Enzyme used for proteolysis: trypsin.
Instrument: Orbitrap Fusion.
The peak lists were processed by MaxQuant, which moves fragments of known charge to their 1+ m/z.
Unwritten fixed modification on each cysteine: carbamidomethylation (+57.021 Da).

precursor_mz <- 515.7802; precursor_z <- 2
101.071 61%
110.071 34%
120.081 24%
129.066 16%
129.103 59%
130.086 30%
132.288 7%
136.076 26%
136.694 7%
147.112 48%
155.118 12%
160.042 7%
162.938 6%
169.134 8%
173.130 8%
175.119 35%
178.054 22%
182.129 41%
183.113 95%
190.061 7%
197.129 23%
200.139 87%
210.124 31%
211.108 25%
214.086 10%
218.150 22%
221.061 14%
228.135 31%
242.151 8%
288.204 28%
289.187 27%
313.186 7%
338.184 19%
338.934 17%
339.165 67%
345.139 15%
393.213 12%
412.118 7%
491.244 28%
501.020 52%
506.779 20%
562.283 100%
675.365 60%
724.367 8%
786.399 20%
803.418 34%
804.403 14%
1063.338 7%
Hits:
#1 QVQIASDAAK: near certain, 99%
Precursor error: +0.4 ppm | Share of listed intensity explained: 61% | Cleavages seen: 7 of 9 | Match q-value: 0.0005 | Measured neutral mass: 1029.546 Da
Fragment ions: 101.071 a1; 129.103 y1-H2O; 130.086 y1-NH3; 147.112 y1; 200.139 a2; 210.124 b2-H2O; 211.108 b2-NH3; 218.150 y2; 228.135 b2; 242.151 internal QI; 289.187 y3; 313.186 internal QIA; 338.184 y7^2+; 339.165 b3-NH3; 345.139 internal ASDA; 393.213 y8-H2O^2+; 491.244 y5; 506.779 parent-H2O^2+; 562.283 y6; 675.365 y7; 724.367 b7-H2O; 786.399 y8-NH3; 803.418 y8